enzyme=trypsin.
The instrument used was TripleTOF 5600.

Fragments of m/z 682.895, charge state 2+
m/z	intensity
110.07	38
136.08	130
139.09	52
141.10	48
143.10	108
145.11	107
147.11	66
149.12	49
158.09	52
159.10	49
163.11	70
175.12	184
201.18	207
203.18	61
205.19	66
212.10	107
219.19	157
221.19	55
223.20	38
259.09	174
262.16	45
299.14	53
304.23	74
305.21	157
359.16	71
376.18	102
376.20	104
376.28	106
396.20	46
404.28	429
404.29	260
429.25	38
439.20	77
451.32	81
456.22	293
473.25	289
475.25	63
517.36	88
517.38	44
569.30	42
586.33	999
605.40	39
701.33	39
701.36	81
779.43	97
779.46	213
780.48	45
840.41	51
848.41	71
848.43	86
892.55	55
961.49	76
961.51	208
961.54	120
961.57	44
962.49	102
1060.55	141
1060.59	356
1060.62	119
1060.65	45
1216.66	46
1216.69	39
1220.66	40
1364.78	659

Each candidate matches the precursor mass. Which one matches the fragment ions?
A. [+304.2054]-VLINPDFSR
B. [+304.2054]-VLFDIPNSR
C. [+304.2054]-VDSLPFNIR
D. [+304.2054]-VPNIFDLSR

The answer is B. Tally of matched b and y ions: 6 for A, 12 for B, 3 for C and 4 for D.

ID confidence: 0.99
Labelled peaks: 175.12 (y1) | 262.16 (y2) | 376.20 (y3) | 473.25 (y4) | 586.33 (y5) | 701.36 (y6) | 848.43 (y7) | 961.51 (y8) | 404.28 (b1) | 517.36 (b2) | 779.46 (b4) | 892.55 (b5) | 158.09 (y1-NH3) | 359.16 (y3-NH3) | 456.22 (y4-NH3) | 569.30 (y5-NH3) | 376.28 (a1) | 1364.78 (prec) | 212.10 (PN internal) | 299.14 (PNS internal) | 305.21 (cleaved tag)